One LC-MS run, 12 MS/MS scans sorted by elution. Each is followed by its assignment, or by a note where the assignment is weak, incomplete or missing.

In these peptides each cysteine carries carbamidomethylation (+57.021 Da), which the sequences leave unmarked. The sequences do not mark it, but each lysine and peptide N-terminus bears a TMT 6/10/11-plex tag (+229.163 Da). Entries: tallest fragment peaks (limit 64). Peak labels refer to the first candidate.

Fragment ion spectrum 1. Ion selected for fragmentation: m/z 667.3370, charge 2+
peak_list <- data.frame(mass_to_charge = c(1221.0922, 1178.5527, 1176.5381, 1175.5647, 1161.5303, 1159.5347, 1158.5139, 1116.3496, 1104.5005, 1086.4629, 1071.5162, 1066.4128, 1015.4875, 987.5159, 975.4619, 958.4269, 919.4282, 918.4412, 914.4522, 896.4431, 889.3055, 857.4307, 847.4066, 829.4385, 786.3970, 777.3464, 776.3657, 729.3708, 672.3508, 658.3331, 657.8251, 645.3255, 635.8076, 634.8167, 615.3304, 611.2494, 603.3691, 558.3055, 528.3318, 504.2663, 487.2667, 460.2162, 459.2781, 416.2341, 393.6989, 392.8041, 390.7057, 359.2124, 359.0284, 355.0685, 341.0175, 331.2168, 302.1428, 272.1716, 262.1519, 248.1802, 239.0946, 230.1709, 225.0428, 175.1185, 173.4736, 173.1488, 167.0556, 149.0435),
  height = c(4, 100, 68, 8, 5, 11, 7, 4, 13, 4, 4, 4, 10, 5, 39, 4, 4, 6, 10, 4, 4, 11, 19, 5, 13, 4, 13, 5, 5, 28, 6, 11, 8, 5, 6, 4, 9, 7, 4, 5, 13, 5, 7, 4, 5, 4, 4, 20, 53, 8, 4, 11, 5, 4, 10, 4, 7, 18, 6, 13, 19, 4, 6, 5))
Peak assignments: 175.1185 y_1 +R, 776.3657 y_10, 847.4066 y_11 +A, 918.4412 y_12 +A, 975.4619 y_13 +G, 359.2124 b_1 +E, 416.2341 b_2 +G, 487.2667 b_3 +A, 558.3055 b_4 +A, 615.3304 b_5 +G, 672.3508 b_6 +G, 729.3708 b_7 +G, 786.3970 b_8 +G, 857.4307 b_9 +A, 914.4522 b_10 +G, 1015.4875 b_11 +T, 302.1428 y_3-NH3, 460.2162 y_5-NH3, 958.4269 y_13-NH3, 896.4431 b_10-H2O, 331.2168 a_1, 459.2781 a_3, 829.4385 a_9, 658.3331 prec-H2O^2+, 230.1709 whole tag
Candidate: EGAAGGGGAGTSGR (99%)
Calculated monoisotopic mass: 1332.6585 Da; Backbone bonds with an ion: 12 of 13; Source protein: Calpain catalytic domain-containing protein (CHLRE_17g728300v5, A0A2K3CQR8); Precursor neutral mass: 1332.659 Da

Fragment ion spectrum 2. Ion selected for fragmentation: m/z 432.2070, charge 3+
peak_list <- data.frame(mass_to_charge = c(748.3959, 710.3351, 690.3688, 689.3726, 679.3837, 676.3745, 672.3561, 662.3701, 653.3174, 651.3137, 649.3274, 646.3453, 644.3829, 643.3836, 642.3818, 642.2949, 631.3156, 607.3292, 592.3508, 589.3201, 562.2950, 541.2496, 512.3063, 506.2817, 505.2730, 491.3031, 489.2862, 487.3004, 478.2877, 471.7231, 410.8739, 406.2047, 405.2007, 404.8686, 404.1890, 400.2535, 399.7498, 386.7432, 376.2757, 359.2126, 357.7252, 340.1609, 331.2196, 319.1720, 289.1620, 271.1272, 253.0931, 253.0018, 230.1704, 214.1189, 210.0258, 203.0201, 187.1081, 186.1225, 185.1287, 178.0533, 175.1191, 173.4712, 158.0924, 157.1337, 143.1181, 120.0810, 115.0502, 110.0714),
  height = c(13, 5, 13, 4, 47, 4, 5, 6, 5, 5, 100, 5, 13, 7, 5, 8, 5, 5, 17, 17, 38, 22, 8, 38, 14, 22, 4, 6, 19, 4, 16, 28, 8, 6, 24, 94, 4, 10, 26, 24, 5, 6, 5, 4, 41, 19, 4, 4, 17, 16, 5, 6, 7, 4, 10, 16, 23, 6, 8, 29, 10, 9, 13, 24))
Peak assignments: 175.1191 y_1 +R, 289.1620 y_2 +N, 404.1890 y_3 +D, 541.2496 y_4 +H, 271.1272 y_4^2+, 642.2949 y_5 +T, 359.2126 b_1 +E, 506.2817 b_2 +F, 653.3174 b_3 +M[+15.9949], 158.0924 y_1-NH3, 589.3201 b_3-CH4SO, 690.3688 b_4-CH4SO, 331.2196 a_1, 478.2877 a_2, 410.8739 prec-CH4SO^3+, 110.0714 imm(H), 120.0810 imm(F), 230.1704 whole tag
Candidate: EFM[+15.9949]THDNR (99%)
Calculated monoisotopic mass: 1293.5975 Da; Backbone bonds with an ion: 7 of 7; Source protein: Acyl-coenzyme A oxidase (CHLRE_16g687350v5, A0A2K3CUM5); Precursor neutral mass: 1293.599 Da

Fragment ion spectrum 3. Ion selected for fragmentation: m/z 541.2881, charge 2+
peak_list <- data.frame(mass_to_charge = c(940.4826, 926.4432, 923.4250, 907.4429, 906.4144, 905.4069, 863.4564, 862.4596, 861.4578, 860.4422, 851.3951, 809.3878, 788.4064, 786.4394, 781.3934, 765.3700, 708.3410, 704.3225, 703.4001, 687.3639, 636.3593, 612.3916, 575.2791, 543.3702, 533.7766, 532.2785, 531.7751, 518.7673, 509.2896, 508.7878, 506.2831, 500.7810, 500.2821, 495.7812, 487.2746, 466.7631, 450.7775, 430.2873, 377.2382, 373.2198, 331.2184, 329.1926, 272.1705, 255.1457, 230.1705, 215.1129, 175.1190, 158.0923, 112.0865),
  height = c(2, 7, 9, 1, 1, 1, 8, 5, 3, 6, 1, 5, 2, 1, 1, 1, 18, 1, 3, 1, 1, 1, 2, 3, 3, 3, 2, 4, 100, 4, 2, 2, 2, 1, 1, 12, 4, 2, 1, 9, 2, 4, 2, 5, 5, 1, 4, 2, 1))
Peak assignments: 175.1190 y_1 +R, 331.2184 b_1 +T, 430.2873 b_2 +V, 543.3702 b_3 +L, 703.4001 b_4 +C, 158.0923 y_1-NH3, 215.1129 y_2-NH3, 687.3639 y_6-CH4SO, 786.4394 b_5-CH4SO, 509.2896 prec-CH4SO^2+, 532.2785 prec-H2O^2+, 112.0865 imm(R-NH3), 230.1705 whole tag
Candidate: TVLCM[+15.9949]GR (90%)
Calculated monoisotopic mass: 1080.5623 Da; Backbone bonds with an ion: 5 of 6; Source protein: Elongation factor Tu, chloroplastic (CHLRE_12g516200v5, A8JHX9); Precursor neutral mass: 1080.562 Da

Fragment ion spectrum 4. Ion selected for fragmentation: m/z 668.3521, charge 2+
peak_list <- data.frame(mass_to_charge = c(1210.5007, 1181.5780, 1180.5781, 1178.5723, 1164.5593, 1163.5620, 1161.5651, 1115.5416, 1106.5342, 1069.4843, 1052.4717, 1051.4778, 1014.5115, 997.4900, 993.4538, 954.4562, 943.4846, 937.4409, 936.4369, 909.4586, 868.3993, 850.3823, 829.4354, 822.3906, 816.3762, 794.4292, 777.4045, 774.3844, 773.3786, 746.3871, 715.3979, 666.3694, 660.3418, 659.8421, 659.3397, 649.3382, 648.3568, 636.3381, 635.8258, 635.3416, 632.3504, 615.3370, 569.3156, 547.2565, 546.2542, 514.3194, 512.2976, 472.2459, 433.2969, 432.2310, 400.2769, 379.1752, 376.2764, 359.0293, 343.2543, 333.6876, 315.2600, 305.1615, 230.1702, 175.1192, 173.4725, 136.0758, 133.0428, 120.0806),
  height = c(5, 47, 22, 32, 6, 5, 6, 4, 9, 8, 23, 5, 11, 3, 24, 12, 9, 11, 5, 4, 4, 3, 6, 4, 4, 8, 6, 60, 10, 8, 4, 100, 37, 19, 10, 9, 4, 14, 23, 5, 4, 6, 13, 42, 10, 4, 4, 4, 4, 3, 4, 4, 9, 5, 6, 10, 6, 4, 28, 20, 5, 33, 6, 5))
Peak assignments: 175.1192 y_1 +R, 822.3906 y_7, 936.4369 y_8 +N, 993.4538 y_9 +G, 343.2543 b_1 +L, 400.2769 b_2 +G, 514.3194 b_3 +N, 715.3979 b_5 +SN, 829.4354 b_6 +N, 943.4846 b_7 +N, 1014.5115 b_8 +A, 1161.5651 b_9 +F, 305.1615 y_2-NH3, 997.4900 b_8-NH3, 315.2600 a_1, 659.3397 prec-H2O^2+, 659.8421 prec-NH3^2+, 120.0806 imm(F), 230.1702 whole tag
Candidate: LGNSNNNAFR (99%)
Calculated monoisotopic mass: 1334.6894 Da; Backbone bonds with an ion: 8 of 9; Source protein: EF-hand domain-containing protein (CHLRE_10g466650v5, A8I1S7); Precursor neutral mass: 1334.690 Da
Likely interfering peptide: DSDLNYDCQPGSHLR (3+), giving 432.2310 b_2, 512.2976 y_4, 547.2565 b_3, 569.3156 y_5, 660.3418 b_4, 666.3694 y_6, 774.3844 b_5, 794.4292 y_7, 954.4562 y_8, 1052.4717 b_7, 1069.4843 y_9

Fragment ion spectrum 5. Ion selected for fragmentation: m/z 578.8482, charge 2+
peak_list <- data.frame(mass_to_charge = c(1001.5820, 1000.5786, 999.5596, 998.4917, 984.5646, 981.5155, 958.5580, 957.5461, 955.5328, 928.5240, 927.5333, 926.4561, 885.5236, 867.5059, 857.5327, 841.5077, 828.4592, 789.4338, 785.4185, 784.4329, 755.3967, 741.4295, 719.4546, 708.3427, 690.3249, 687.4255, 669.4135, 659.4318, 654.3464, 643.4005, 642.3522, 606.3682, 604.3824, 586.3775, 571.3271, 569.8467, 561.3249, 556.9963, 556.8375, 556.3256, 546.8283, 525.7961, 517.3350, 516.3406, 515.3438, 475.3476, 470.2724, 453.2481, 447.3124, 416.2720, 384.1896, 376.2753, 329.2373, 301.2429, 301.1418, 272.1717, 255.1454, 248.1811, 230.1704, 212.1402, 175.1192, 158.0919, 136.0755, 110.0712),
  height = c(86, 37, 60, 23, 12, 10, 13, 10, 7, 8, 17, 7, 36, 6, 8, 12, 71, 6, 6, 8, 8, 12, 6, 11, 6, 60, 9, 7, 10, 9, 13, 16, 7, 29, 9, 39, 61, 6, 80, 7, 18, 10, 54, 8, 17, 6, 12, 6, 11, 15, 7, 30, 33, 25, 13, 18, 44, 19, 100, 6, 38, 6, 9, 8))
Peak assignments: 175.1192 y_1 +R, 272.1717 y_2 +P, 470.2724 y_4 +PT, 571.3271 y_5 +T, 642.3522 y_6 +A, 741.4295 y_7 +V, 828.4592 y_8 +S, 329.2373 b_1 +V, 416.2720 b_2 +S, 515.3438 b_3 +V, 586.3775 b_4 +A, 687.4255 b_5 +T, 885.5236 b_7 +PT, 158.0919 y_1-NH3, 255.1454 y_2-NH3, 453.2481 y_4-NH3, 669.4135 b_5-H2O, 867.5059 b_7-H2O, 301.2429 a_1, 659.4318 a_5, 857.5327 a_7, 569.8467 prec-H2O^2+, 230.1704 whole tag
Candidate: VSVATPTPR (98%)
Calculated monoisotopic mass: 1155.6815 Da; Backbone bonds with an ion: 7 of 8; Source protein: TmcB/TmcC TPR repeats domain-containing protein (CHLRE_01g004157v5, A0A2K3E4W9); Precursor neutral mass: 1155.682 Da

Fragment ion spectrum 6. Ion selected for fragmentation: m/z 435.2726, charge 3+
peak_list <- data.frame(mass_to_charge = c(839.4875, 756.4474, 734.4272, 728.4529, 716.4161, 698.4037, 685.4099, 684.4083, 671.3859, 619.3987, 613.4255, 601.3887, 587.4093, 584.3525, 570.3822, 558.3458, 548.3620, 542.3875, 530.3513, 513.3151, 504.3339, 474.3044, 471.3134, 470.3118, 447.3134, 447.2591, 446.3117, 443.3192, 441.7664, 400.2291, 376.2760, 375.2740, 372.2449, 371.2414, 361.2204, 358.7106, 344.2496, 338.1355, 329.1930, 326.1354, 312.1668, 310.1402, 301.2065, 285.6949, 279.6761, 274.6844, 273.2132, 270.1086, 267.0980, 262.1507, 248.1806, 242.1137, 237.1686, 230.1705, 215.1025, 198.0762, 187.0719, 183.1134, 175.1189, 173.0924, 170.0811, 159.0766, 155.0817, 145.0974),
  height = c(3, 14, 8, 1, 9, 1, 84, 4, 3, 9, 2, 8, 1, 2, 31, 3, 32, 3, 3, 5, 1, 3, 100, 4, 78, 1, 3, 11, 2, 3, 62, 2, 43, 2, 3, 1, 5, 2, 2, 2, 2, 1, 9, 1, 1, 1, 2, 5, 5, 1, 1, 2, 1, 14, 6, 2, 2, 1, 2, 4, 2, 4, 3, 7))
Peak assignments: 376.2760 y_1 +K, 447.3134 y_2 +A, 548.3620 y_3 +T, 274.6844 y_3^2+, 619.3987 y_4 +A, 734.4272 y_5 +D, 301.2065 b_1 +A, 372.2449 b_2 +A, 471.3134 b_3 +V, 570.3822 b_4 +V, 685.4099 b_5 +D, 756.4474 b_6 +A, 530.3513 y_3-H2O, 601.3887 y_4-H2O, 716.4161 y_5-H2O, 358.7106 y_5-H2O^2+, 839.4875 b_7-H2O, 273.2132 a_1, 344.2496 a_2, 443.3192 a_3, 542.3875 a_4, 728.4529 a_6, 145.0974 int(AT-CO), 155.0817 int(AT-H2O), 159.0766 int(DA-CO), 173.0924 int(AT), 187.0719 int(DA), 215.1025 int(VD), 230.1705 whole tag
Candidate: AAVVDATAK (99%)
Calculated monoisotopic mass: 1302.7913 Da; Backbone bonds with an ion: 8 of 8; Source protein: Pherophorin domain-containing protein (CHLRE_07g330750v5, A0A2K3DJV6); Precursor neutral mass: 1302.796 Da

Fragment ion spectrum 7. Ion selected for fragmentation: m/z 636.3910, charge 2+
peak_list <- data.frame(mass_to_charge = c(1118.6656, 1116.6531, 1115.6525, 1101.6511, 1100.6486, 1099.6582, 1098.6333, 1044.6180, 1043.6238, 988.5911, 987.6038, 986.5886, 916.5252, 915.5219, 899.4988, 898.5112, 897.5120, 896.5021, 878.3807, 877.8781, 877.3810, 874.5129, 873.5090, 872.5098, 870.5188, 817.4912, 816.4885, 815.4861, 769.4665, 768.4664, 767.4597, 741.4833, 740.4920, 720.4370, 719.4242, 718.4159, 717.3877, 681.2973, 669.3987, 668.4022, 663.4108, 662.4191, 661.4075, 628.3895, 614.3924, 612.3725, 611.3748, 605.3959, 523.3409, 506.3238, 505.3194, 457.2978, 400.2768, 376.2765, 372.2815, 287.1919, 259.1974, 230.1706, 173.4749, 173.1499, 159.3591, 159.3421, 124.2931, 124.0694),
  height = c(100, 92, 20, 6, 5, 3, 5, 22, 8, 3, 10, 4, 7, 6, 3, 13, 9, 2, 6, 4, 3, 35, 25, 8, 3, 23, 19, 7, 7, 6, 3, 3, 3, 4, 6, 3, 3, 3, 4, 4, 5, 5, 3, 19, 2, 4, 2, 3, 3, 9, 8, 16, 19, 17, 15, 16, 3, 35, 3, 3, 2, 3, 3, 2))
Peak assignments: 376.2765 y_1 +K, 505.3194 y_2 +E, 661.4075 y_4 +GV, 815.4861 y_6 +PG, 872.5098 y_7 +G, 287.1919 b_1 +G, 400.2768 b_2 +L, 457.2978 b_3 +G, 611.3748 b_5 +PG, 668.4022 b_6 +G, 767.4597 b_7 +V, 896.5021 b_8 +E, 259.1974 a_1, 372.2815 a_2, 230.1706 whole tag
Candidate: GLGPGGVEK (99%)
Calculated monoisotopic mass: 1270.7651 Da; Backbone bonds with an ion: 7 of 8; Precursor neutral mass: 1270.767 Da

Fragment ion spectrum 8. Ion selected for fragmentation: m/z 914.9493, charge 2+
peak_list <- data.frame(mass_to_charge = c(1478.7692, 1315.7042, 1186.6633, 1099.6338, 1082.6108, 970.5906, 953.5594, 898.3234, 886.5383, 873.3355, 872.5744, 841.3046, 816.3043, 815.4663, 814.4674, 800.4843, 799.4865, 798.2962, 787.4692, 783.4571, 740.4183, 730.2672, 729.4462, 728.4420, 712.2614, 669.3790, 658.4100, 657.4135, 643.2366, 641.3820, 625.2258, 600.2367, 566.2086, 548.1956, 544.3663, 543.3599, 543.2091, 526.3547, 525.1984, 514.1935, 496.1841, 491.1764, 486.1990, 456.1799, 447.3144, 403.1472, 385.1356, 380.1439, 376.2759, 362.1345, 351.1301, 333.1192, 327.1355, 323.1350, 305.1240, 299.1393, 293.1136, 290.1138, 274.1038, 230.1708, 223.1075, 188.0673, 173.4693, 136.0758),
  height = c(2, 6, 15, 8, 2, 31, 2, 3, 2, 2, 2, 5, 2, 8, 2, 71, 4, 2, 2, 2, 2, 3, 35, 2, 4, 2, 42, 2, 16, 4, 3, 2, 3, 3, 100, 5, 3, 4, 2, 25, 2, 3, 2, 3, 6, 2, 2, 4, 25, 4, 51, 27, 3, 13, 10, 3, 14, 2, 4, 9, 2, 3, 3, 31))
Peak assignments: none made
Candidate: no confident match
Precursor neutral mass: 1827.884 Da

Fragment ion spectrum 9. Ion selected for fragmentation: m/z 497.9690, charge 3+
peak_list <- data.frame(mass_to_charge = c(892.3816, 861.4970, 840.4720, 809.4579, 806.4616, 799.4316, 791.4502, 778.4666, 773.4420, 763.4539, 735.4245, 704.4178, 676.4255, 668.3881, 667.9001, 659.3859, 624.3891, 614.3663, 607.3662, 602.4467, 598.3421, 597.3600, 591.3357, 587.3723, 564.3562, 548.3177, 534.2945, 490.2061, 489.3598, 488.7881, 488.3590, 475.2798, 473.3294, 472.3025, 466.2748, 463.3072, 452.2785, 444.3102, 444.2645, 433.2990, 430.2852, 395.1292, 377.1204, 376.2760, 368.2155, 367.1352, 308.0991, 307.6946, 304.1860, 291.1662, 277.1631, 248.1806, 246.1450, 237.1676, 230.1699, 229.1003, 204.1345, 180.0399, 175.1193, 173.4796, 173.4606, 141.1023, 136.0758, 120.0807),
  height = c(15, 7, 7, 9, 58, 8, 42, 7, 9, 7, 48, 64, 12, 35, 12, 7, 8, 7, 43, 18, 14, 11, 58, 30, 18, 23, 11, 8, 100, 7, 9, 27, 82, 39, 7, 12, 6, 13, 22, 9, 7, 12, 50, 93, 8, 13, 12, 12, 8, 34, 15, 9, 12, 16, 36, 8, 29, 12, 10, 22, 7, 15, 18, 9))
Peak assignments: 376.2760 y_1 +K, 473.3294 y_2 +P, 237.1676 y_2^2+, 587.3723 y_3 +N, 607.3662 b_3 +TIY, 735.4245 b_4 +Q, 806.4616 b_5 +A, 778.4666 a_5, 136.0758 imm(Y), 230.1699 whole tag
Candidate: TIYQAVNPK (99%)
Calculated monoisotopic mass: 1490.8863 Da; Backbone bonds with an ion: 6 of 8; Precursor neutral mass: 1490.885 Da

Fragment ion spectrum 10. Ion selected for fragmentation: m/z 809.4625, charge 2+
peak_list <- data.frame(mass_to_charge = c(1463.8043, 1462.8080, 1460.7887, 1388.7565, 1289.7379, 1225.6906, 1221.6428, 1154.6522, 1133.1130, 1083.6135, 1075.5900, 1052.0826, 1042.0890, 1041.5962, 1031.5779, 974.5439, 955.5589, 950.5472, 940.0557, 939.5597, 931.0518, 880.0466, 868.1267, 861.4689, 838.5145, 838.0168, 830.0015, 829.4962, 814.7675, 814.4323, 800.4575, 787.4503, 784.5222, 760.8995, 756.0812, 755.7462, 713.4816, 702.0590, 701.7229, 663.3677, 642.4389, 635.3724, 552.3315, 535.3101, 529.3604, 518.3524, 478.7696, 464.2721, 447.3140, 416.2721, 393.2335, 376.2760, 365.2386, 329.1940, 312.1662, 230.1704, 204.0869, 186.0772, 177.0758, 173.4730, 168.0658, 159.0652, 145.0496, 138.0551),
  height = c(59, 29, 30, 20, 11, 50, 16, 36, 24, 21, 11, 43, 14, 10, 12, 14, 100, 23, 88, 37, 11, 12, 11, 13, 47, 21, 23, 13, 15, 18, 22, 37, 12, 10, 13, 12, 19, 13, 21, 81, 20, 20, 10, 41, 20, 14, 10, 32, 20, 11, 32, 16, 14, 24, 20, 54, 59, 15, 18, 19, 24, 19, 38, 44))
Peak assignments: 329.1940 y_3 +PGR, 955.5589 y_9, 1083.6135 y_10 +Q, 1154.6522 y_11 +A, 1225.6906 y_12 +A, 393.2335 b_1 +Y, 464.2721 b_2 +A, 535.3101 b_3 +A, 663.3677 b_4 +Q, 861.4689 b_6 +PT, 974.5439 b_7 +I, 1075.5900 b_8 +T, 1289.7379 b_10 +TL, 312.1662 y_3-NH3, 365.2386 a_1, 635.3724 a_4, 800.4575 prec-H2O^2+, 230.1704 whole tag
Candidate: YAAQPTITTLPGR (99%)
Calculated monoisotopic mass: 1616.9089 Da; Backbone bonds with an ion: 8 of 12; Source protein: Pherophorin domain-containing protein (CHLRE_09g404201v5, A0A2K3DCL5); Precursor neutral mass: 1616.910 Da

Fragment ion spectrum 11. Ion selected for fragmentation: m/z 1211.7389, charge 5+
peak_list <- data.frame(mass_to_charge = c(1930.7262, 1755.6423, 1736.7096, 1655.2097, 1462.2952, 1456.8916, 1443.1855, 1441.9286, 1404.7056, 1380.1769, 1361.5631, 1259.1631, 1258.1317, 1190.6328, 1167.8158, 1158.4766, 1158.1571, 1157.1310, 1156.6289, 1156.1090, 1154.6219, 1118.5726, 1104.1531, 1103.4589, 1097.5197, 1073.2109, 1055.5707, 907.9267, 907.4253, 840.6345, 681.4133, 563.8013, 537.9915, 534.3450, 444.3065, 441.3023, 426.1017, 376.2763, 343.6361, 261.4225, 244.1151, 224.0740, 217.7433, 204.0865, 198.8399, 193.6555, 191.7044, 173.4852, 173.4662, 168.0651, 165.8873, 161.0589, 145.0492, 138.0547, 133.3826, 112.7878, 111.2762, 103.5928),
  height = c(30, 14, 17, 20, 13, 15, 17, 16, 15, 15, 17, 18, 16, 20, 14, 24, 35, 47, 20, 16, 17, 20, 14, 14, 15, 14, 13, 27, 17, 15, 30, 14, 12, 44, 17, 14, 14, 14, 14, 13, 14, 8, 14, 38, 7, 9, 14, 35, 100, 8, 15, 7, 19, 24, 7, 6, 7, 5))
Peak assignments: none made
Candidate: no confident match
Precursor neutral mass: 6053.658 Da

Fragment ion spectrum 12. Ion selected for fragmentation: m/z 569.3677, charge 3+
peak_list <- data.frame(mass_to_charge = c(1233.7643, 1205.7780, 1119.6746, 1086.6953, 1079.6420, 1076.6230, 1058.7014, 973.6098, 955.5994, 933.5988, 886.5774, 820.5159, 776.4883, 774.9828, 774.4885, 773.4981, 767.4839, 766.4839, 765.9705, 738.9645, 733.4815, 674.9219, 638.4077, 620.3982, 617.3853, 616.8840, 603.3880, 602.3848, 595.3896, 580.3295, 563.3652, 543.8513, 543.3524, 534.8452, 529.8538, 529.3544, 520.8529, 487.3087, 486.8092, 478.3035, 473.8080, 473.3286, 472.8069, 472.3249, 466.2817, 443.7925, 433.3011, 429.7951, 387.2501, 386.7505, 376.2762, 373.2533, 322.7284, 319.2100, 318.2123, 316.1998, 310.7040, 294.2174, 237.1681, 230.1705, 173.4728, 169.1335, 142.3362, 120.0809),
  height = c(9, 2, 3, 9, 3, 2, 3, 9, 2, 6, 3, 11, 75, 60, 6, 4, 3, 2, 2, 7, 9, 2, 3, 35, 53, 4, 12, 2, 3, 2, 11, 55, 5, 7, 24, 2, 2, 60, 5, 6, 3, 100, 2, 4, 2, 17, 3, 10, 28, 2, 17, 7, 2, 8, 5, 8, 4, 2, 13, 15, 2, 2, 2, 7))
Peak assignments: 376.2762 y_1 +K, 473.3286 y_2 +P, 237.1681 y_2^2+, 620.3982 y_3 +F, 310.7040 y_3^2+, 733.4815 y_4 +I, 820.5159 y_5 +S, 933.5988 y_6 +L, 294.2174 b_1^2+ +K, 322.7284 b_2^2+ +G, 773.4981 b_3 +E, 387.2501 b_3^2+, 886.5774 b_4 +L, 443.7925 b_4^2+, 973.6098 b_5 +S, 487.3087 b_5^2+, 1086.6953 b_6 +I, 543.8513 b_6^2+, 1233.7643 b_7 +F, 617.3853 b_7^2+, 602.3848 y_3-H2O, 955.5994 b_5-H2O, 478.3035 b_5-H2O^2+, 534.8452 b_6-H2O^2+, 1058.7014 a_6, 563.3652 prec-H2O^3+, 120.0809 imm(F), 230.1705 whole tag
Candidate: KGELSIFPK (99%)
Calculated monoisotopic mass: 1705.0747 Da; Backbone bonds with an ion: 8 of 8; Source protein: Lysine--tRNA ligase (CHLRE_03g160500v5, A8J7C8); Precursor neutral mass: 1705.081 Da

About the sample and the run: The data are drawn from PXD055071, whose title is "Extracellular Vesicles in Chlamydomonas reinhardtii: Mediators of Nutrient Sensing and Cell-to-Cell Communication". The sample originates from Chlamydomonas reinhardtii. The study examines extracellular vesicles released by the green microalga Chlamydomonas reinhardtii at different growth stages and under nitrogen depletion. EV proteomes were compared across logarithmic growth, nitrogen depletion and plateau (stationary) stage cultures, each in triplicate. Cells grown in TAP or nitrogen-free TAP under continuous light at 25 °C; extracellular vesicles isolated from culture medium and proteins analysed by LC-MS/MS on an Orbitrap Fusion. Experimental condition: material: extracellular vesicles from culture medium. Peptides were produced with trypsin as the protease. Fragmentation was carried out by HCD, with Orbitrap Fusion as the instrument.